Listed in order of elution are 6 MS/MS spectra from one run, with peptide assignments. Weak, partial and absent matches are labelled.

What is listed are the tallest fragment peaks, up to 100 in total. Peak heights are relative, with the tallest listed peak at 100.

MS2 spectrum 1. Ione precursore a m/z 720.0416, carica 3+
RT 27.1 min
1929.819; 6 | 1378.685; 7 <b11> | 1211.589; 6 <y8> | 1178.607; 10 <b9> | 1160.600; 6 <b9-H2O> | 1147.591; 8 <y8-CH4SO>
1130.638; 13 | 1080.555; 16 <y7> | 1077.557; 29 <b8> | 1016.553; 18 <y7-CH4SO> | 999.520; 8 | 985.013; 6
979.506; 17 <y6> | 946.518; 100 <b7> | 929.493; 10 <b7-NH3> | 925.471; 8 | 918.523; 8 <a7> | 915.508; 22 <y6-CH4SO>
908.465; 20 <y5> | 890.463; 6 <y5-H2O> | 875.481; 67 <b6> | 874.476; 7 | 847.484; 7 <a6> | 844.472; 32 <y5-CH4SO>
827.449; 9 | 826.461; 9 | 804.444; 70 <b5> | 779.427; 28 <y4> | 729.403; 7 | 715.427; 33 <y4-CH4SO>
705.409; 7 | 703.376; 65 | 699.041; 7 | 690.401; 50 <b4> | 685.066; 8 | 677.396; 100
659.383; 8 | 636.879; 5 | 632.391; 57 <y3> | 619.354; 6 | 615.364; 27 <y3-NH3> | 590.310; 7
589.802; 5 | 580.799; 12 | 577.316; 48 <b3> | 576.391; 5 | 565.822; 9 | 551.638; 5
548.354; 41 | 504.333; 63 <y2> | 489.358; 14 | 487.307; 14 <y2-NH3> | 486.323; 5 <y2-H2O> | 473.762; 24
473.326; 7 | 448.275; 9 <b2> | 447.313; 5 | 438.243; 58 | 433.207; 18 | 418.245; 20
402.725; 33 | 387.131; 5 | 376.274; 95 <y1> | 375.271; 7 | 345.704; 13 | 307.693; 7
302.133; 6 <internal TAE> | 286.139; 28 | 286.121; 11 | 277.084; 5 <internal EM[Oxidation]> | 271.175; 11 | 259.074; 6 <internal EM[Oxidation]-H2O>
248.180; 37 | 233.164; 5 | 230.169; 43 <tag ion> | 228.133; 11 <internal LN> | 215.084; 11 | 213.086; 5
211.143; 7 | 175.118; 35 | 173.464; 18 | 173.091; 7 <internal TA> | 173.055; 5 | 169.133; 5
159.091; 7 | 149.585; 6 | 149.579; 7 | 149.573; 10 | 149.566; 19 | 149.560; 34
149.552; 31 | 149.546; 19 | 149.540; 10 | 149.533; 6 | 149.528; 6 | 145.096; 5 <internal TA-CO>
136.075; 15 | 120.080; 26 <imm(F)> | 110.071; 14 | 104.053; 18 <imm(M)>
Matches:
- [TMT6plex]-FAELNAAMTAEM[Oxidation]QQK[TMT6plex] picked at isotope +1: 0.99
Taxon: Chaetomium thermophilum

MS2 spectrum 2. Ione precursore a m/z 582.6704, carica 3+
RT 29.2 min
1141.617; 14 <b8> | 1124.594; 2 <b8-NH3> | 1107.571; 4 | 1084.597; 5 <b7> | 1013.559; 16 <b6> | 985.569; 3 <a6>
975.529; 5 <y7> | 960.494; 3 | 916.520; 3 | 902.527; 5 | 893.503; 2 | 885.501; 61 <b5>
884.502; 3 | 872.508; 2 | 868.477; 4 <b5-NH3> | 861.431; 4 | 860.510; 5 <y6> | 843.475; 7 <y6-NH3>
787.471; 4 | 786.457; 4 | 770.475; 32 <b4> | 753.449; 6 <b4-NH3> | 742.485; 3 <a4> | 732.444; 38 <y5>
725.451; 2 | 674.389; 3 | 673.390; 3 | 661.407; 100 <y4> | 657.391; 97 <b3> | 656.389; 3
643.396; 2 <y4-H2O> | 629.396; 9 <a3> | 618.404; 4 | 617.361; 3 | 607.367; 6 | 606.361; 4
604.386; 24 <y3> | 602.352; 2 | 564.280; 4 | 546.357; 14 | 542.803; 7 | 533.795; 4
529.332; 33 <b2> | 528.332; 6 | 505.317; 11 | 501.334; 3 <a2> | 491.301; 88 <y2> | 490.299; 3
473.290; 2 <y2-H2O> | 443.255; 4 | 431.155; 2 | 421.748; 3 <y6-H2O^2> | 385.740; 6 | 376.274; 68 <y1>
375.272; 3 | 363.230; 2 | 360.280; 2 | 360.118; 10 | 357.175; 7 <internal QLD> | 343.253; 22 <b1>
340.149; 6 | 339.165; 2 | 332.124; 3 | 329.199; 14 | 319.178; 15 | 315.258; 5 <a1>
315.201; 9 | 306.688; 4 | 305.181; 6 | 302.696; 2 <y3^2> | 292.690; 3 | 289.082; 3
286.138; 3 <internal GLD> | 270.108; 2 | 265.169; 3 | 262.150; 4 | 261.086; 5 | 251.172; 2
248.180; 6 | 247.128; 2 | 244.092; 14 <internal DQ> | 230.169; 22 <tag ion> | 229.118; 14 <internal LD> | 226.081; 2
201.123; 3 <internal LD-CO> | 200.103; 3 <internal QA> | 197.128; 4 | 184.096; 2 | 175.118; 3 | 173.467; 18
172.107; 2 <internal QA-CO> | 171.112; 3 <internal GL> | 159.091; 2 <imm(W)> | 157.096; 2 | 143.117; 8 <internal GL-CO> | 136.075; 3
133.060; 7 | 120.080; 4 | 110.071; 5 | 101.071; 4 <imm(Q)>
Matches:
- [TMT6plex]-IWQLDQAGLDK[TMT6plex] picked at isotope +1: 0.99
Taxon: Chaetomium thermophilum

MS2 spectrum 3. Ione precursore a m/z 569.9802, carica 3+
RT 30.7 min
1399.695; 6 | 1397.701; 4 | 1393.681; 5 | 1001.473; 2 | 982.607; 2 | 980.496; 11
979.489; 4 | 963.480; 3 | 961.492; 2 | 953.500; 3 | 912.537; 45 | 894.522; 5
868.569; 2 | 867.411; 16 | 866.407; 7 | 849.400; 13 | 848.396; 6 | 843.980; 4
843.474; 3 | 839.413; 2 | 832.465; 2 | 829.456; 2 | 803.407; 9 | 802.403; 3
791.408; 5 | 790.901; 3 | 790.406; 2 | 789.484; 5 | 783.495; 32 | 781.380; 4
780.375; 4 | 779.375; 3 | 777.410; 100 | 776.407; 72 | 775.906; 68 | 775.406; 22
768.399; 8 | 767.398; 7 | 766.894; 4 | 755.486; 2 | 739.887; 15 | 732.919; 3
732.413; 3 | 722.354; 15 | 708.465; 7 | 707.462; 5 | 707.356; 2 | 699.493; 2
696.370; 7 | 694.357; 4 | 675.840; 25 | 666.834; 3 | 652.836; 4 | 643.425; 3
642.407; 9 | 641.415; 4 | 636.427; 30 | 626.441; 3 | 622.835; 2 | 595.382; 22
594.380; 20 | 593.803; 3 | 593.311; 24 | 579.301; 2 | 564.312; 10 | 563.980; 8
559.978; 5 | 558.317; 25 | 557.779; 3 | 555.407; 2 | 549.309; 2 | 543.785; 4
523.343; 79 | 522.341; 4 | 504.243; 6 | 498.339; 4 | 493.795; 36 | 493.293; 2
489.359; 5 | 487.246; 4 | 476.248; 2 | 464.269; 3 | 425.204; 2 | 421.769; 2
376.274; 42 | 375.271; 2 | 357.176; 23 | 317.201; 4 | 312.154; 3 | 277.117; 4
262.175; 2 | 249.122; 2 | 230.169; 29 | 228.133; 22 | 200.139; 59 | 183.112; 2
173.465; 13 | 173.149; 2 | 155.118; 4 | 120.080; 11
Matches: unassigned

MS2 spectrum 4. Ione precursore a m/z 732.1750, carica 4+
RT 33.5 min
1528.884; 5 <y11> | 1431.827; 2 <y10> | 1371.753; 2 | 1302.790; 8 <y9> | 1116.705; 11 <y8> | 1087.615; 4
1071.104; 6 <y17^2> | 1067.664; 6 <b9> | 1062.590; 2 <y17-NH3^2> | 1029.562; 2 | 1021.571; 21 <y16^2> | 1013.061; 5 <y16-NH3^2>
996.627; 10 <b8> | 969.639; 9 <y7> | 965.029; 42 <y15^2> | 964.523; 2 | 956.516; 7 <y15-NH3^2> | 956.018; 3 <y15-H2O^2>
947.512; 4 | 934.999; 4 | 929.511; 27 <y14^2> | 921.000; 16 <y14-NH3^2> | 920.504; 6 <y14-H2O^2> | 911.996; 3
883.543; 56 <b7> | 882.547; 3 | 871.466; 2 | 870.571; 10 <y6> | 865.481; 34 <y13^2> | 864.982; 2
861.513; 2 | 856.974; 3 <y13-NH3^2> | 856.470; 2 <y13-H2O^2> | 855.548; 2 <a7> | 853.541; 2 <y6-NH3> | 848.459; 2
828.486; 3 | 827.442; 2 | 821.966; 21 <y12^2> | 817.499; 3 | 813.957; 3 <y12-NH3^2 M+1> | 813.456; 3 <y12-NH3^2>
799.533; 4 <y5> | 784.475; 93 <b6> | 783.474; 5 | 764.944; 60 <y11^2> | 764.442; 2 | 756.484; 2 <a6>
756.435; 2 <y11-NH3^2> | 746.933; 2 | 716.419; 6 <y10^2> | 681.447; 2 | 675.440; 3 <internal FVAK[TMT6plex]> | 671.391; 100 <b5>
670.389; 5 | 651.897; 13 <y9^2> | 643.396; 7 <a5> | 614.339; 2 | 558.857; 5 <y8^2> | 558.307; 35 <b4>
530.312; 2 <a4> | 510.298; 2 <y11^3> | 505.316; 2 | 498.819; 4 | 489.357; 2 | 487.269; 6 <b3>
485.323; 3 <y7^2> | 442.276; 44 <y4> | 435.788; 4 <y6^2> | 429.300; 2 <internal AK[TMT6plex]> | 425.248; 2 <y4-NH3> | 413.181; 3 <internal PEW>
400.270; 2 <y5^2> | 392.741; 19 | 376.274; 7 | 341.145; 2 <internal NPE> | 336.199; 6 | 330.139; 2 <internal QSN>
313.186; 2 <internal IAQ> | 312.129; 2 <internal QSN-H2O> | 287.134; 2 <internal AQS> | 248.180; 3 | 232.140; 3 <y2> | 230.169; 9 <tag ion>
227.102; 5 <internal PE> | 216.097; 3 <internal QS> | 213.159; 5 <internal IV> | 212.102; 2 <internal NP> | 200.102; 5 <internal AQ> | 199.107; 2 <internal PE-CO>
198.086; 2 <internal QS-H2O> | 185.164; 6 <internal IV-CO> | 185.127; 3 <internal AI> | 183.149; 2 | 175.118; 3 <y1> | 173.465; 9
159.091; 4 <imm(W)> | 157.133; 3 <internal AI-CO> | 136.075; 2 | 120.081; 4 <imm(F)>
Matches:
- [TMT6plex]-AGEAIIVIAQSNPEWFVAK[TMT6plex]PIGR picked at isotope +1: 0.99
Taxon: Chaetomium thermophilum

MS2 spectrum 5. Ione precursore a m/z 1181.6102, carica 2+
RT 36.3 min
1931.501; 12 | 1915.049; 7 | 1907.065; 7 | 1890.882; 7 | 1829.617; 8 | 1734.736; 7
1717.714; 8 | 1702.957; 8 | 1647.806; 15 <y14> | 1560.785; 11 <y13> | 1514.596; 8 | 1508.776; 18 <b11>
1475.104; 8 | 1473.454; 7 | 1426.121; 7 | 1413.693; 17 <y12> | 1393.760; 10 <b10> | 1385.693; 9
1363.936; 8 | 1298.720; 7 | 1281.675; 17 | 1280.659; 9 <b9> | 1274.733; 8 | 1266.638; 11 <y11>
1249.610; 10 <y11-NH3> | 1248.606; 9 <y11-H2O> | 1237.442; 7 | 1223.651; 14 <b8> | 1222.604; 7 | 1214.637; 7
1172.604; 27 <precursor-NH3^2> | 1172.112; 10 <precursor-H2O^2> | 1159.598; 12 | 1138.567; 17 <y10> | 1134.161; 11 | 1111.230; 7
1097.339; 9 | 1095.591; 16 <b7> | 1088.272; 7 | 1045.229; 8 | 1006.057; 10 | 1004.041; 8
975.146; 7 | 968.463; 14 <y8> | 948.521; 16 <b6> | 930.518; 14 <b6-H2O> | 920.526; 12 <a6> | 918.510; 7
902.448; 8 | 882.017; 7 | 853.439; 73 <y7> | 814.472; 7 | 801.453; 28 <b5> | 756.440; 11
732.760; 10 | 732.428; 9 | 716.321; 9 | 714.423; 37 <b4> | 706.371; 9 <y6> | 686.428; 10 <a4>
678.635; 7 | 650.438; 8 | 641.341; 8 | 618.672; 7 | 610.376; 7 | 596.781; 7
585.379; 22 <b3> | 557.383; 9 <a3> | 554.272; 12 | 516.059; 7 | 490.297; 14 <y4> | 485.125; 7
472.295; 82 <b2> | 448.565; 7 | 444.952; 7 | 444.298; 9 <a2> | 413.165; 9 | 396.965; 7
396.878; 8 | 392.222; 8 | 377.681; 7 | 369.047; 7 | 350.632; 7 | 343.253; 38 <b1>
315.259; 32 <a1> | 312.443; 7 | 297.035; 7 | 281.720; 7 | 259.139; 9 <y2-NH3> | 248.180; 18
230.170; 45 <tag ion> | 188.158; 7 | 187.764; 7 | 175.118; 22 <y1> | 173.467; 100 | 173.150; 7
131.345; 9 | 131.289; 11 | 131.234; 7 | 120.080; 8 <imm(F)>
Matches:
- [TMT6plex]-IEIESFFQGIDFSETLTR picked at isotope +1: 0.99
Taxon: Chaetomium thermophilum

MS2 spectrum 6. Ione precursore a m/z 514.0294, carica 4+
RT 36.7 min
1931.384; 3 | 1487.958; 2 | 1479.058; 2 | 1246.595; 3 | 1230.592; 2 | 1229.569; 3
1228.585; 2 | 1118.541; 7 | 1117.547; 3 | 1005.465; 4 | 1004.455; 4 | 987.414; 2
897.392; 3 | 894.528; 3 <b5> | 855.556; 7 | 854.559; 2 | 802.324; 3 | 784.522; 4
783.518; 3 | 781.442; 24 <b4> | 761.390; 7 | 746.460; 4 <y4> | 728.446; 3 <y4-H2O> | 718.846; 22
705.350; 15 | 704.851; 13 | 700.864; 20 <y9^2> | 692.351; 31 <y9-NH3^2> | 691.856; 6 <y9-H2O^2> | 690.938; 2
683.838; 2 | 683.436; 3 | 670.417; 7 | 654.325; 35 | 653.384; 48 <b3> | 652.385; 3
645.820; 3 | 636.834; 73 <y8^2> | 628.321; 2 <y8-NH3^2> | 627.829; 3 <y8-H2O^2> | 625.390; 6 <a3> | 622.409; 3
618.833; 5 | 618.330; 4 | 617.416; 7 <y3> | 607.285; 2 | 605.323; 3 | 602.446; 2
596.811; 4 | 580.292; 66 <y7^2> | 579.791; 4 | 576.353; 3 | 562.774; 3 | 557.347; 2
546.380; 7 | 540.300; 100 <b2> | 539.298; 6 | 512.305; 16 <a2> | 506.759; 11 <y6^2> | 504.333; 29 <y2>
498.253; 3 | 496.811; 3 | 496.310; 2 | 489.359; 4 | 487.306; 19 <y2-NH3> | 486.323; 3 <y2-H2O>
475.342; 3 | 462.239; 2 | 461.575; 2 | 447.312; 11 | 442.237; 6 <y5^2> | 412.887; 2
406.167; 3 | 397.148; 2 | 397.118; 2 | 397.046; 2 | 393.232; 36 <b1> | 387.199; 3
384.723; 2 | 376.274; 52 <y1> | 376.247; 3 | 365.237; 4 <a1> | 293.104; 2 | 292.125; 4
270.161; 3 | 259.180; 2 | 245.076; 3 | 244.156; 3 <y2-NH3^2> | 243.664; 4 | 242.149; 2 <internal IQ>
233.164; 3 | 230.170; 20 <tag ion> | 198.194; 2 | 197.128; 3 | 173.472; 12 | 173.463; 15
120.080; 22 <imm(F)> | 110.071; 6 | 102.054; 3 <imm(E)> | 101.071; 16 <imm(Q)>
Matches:
- [TMT6plex]-YFIQLFEDELQK[TMT6plex], carrying a sodium ion in place of a proton (+21.982 Da) at an undetermined site: 0.90
Taxon: Chaetomium thermophilum

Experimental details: Species of origin: Thermochaetoides thermophila. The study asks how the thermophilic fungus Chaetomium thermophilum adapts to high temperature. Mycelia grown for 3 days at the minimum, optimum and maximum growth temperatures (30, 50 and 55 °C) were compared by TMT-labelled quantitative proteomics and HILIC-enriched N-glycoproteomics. Conditions of this sample: strain: CGMCC 3.17990; material: mycelium; medium: CCM medium; time: 3 days growth; temperature: 30, 50 and 55 °C mixed in one TMT set; fraction: 7. Proteins were cut into peptides with trypsin. Setup: Q Exactive Plus, HCD.